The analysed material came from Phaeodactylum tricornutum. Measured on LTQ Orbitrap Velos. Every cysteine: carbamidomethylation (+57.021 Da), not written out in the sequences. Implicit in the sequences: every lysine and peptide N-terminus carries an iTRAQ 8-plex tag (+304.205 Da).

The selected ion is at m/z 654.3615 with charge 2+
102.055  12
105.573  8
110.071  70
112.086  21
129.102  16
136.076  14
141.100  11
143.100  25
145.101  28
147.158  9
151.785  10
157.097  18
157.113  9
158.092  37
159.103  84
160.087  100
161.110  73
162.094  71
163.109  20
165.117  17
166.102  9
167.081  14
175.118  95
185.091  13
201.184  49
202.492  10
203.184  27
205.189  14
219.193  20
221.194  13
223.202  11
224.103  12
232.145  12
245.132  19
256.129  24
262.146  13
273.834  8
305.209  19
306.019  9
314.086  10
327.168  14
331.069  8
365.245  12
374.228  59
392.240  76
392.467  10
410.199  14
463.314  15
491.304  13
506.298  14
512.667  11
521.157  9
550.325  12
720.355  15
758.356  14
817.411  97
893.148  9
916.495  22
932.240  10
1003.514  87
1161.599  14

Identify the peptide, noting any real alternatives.
SVPSAATASGR
Assignment confidence: confident, 99%

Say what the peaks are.
112.086  imm R-NH3
158.092  y1-NH3
175.118  y1
232.145  y2
256.129  int PSA
305.209  whole tag
327.168  int PSAA
392.240  b1
463.314  a2
491.304  b2
720.355  y8
817.411  y9
916.495  y10

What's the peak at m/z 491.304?
What appears at m/z 491.304 is b2, namely the first 2 residues (SV), charge 1+.

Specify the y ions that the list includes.
y1, y2, y8, y9 and y10.